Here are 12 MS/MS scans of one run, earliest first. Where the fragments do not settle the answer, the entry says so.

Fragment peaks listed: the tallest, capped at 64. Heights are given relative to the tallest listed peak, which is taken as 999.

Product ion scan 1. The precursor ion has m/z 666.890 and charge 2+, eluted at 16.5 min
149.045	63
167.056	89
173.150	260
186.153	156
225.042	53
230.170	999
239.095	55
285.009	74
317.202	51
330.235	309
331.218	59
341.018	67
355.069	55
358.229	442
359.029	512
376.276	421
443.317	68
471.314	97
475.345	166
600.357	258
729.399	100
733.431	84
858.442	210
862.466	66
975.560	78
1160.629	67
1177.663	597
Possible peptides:
1. [+229.1629]-QLEEEVK[+229.1629], 50%
2. [+229.1629]-QIEEEVK[+229.1629], 50%
Leucine and isoleucine cannot be told apart here.
Assignments, assuming the first: 230.17 whole tag; 358.23 b1; 376.28 y1; 330.24 a1; 600.36 b3; 858.44 b5; 475.35 y2; 729.40 b4; 471.31 b2; 733.43 y4; 975.56 y6; 443.32 a2; 862.47 y5

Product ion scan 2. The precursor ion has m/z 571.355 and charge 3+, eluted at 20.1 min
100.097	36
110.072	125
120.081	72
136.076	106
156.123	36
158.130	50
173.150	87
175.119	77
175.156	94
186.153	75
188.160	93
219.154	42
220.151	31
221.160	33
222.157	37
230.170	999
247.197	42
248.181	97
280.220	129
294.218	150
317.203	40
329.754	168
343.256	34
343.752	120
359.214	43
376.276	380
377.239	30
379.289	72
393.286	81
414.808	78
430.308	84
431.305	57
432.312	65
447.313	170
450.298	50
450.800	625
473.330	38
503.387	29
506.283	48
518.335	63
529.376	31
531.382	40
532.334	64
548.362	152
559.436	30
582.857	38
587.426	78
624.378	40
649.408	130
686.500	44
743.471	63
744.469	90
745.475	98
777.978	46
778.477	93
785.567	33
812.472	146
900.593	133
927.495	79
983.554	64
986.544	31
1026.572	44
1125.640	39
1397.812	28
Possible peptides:
1. [+229.1629]-K[+229.1629]VVDYTTAK[+229.1629], 99%
Assignments: 230.17 whole tag; 450.80 b4(2+); 376.28 y1; 447.31 y2; 548.36 y3; 294.22 b1(2+); 812.47 y5; 900.59 b4; 649.41 y4; 343.75 b2(2+); 136.08 Y immonium; 393.29 b3(2+); 927.50 y6; 587.43 b1; 532.33 b5(2+); 686.50 b2; 1026.57 y7; 624.38 b7-H2O(2+); 1125.64 y8; 582.86 b6(2+); 785.57 b3; 559.44 a1

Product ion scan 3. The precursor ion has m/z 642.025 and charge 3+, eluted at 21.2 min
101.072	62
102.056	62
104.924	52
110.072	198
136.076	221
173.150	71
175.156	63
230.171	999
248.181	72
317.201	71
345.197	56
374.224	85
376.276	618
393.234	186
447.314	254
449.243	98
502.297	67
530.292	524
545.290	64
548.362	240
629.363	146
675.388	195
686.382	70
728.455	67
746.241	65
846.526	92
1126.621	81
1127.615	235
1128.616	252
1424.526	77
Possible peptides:
1. [+229.1629]-YHVGQTYGQLTAK[+229.1629], 99%
Assignments: 230.17 whole tag; 376.28 y1; 530.29 b2; 447.31 y2; 548.36 y3; 136.08 Y immonium; 110.07 H immonium; 393.23 b1; 629.36 b3; 449.24 b6-H2O(2+); 846.53 y6; 686.38 b4; 502.30 a2; 101.07 Q immonium

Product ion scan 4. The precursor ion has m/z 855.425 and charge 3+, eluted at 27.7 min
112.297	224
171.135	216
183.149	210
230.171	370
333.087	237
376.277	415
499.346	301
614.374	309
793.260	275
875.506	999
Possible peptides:
1. [+229.1629]-AVVDGSC[+57.0215]AC[+57.0215]GDASPIPTSVDK[+229.1629], 60%
Assignments: 875.51 y6; 376.28 y1; 230.17 whole tag; 614.37 b4; 499.35 b3; 333.09 int. C[+57.0215]GD

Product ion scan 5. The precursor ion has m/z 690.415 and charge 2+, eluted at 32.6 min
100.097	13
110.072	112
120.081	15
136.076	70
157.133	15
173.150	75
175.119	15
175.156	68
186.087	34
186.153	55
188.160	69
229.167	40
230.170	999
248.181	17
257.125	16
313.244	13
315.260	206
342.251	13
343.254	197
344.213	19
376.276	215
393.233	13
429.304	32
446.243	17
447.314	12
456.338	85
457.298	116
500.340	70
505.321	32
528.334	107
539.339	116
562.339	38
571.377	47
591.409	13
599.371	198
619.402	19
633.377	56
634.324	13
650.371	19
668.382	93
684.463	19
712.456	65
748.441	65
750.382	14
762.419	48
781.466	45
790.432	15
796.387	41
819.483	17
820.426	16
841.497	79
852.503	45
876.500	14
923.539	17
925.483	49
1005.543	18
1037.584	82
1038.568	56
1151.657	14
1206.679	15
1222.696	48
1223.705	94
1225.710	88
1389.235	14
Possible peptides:
1. [+229.1629]-LNAAIEYK[+229.1629], 99%
Assignments: 230.17 whole tag; 376.28 y1; 315.26 a1; 599.37 b4; 343.25 b1; 457.30 b2; 539.34 y2; 528.33 b3; 668.38 y3; 1037.58 y7; 841.50 b6; 136.08 Y immonium; 500.34 a3; 712.46 b5; 571.38 a4; 781.47 y4; 852.50 y5; 186.09 int. NA; 429.30 a2; 684.46 a5; 650.37 y3-H2O; 923.54 y6; 257.13 int. NAA

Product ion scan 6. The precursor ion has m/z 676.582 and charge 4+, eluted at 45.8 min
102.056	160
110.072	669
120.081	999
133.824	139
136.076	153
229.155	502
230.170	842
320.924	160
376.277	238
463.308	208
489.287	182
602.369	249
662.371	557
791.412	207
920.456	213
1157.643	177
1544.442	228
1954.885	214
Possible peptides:
1. [+229.1629]-FAVDEEFPDLSQHNNHMSK[+229.1629], 90%
Assignments: 120.08 F immonium; 230.17 whole tag; 110.07 H immonium; 662.37 b4; 376.28 y1; 920.46 b6; 463.31 y2; 791.41 b5; 102.06 E immonium

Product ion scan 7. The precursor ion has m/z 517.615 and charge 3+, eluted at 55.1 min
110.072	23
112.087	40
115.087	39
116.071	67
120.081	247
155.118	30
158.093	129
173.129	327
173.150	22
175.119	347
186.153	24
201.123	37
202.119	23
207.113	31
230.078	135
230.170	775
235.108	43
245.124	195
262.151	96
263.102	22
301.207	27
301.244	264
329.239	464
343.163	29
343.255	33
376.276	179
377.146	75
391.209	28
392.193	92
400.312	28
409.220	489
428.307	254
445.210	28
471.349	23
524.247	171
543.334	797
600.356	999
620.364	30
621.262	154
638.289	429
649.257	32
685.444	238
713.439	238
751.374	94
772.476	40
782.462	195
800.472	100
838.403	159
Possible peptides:
1. [+229.1629]-VVDGLSINDFSR, 99%
Assignments: 600.36 b4; 543.33 b3; 230.17 whole tag; 409.22 y3; 329.24 b1; 638.29 y5; 175.12 y1; 173.13 int. LS-CO; 301.24 a1; 428.31 b2; 120.08 F immonium; 685.44 a5; 713.44 b5; 782.46 b6-H2O; 245.12 y2-NH3; 524.25 y4; 838.40 y7; 621.26 y5-NH3; 230.08 int. ND; 158.09 y1-NH3; 800.47 b6; 262.15 y2; 751.37 y6; 392.19 y3-NH3; 377.15 int. NDF; 235.11 int. FS; 112.09 R-NH3 immonium; 772.48 a6; 201.12 int. LS; 207.11 int. FS-CO; 343.16 int. IND; 391.21 y3-H2O; 400.31 a2; 263.10 int. DF

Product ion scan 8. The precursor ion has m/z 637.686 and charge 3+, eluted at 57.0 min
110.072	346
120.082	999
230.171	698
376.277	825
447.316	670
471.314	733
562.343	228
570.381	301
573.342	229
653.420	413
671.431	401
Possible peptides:
1. [+229.1629]-GLAVTFVSDETDAK[+229.1629], 90%
Assignments: 120.08 F immonium; 376.28 y1; 471.31 b3; 230.17 whole tag; 447.32 y2; 653.42 b5-H2O; 671.43 b5; 570.38 b4; 562.34 y3

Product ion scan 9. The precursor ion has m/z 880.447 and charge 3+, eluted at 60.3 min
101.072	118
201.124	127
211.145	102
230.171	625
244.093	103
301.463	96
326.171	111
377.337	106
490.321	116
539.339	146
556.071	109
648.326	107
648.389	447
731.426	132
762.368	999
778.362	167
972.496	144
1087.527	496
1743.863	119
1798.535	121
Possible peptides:
1. [+229.1629]-TGMENPLDQSTISLQM[+15.9949]GTNK[+229.1629], 90%
Assignments: 762.37 b5; 230.17 whole tag; 1087.53 b8; 648.39 y4; 972.50 b7; 731.43 y5-CH4SO; 201.12 int. IS; 101.07 Q immonium; 490.32 y2; 326.17 int. PLD; 648.33 b4; 244.09 int. EN; 211.15 int. PL

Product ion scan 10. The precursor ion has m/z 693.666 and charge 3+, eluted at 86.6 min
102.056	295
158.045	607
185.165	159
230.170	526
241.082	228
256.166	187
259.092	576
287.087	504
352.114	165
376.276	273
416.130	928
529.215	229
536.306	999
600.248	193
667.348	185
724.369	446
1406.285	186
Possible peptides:
1. [+42.0106]-DEEIAALVVDNGSGMC[+57.0215]K[+229.1629], 99%
Assignments: 536.31 y2; 416.13 b3; 158.05 b1; 259.09 a2; 230.17 whole tag; 287.09 b2; 724.37 y4; 102.06 E immonium; 376.28 y1; 529.22 b4; 600.25 b5; 256.17 int. IAA; 667.35 y3

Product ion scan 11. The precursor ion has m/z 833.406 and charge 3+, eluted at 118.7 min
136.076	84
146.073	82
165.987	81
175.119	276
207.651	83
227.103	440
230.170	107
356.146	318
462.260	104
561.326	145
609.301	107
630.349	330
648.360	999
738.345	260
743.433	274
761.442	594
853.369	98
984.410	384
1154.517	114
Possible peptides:
1. [+229.1629]-MTVSIPEELDGLMDEAAYER, 90%
Assignments: 648.36 b4; 761.44 b5; 227.10 int. PE; 984.41 y8; 630.35 b4-H2O; 356.15 int. PEE; 175.12 y1; 743.43 b5-H2O; 738.35 y6; 561.33 b3; 1154.52 y10; 609.30 y5; 230.17 whole tag; 462.26 b2; 853.37 y7; 136.08 Y immonium

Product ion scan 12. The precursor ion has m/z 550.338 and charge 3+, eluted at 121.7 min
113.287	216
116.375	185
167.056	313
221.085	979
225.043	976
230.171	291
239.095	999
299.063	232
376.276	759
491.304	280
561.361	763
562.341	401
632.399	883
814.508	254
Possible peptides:
1. [+229.1629]-FLAALSAALADK[+229.1629], 90%
Assignments: 632.40 b4; 561.36 b3; 376.28 y1; 562.34 y3; 230.17 whole tag; 491.30 y2; 814.51 b6-H2O

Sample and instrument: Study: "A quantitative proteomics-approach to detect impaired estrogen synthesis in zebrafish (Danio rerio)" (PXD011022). organism=Danio rerio. Enzymatic digestion was performed using trypsin. Spectra were acquired on Q Exactive.